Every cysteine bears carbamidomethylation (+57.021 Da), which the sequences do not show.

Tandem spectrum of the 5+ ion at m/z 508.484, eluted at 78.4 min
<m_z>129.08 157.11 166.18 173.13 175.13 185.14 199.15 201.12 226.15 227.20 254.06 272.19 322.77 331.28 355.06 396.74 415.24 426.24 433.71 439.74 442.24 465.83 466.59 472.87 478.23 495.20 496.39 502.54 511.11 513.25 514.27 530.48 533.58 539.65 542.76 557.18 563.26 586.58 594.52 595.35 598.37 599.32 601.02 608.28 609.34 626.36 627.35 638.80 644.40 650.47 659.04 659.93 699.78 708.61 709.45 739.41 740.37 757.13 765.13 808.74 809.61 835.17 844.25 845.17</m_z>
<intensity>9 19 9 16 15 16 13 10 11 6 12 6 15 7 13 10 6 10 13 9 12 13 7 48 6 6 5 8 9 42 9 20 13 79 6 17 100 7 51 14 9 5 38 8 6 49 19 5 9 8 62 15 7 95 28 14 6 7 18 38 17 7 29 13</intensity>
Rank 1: SPQEAIILASIVEKETGKPSERR
Conf.: firm, 99%
Molecular formula: C109H188N32O37
Share of listed intensity explained: 70%
Cleavages seen: 17 of 22
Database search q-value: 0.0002
Neutral mass: 2537.384 Da
Residues whose order the peaks leave open: S1-P2, Q3-E4, G17-K18, P19-E21
Marked peaks: 157.11: a2 or y1-H2O; 166.18: y2 2+; 175.13: y1; 185.14: b2; 322.77: y5 2+; 331.28: y2; 415.24: y7 2+; 442.24: b4; 465.83: y8 2+; 472.87: y12 3+; 495.20: b5-H2O; 513.25: b5; 514.27: b5 iso1; 530.48: y9 2+; 539.65: y14 3+; 563.26: y15 3+; 594.52: y10 2+; 598.37: a6; 601.02: y16 3+; 608.28: b6-H2O; 626.36: b6; 644.40: y5; 659.04: y11 2+; 708.61: y12 2+; 739.41: b7; 765.13: y13 2+; 808.74: y14 2+; 835.17: y15-H2O 2+; 844.25: y15 2+

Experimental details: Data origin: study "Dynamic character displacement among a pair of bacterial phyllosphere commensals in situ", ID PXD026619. The study covers Rhizobium sp. Leaf68 and Sphingomonas sp. Leaf257. Peptides were generated by digestion with trypsin. Instrument used: Orbitrap Fusion. Fragmentation used: HCD. Fragment m/z values are accurate only to about 0.5.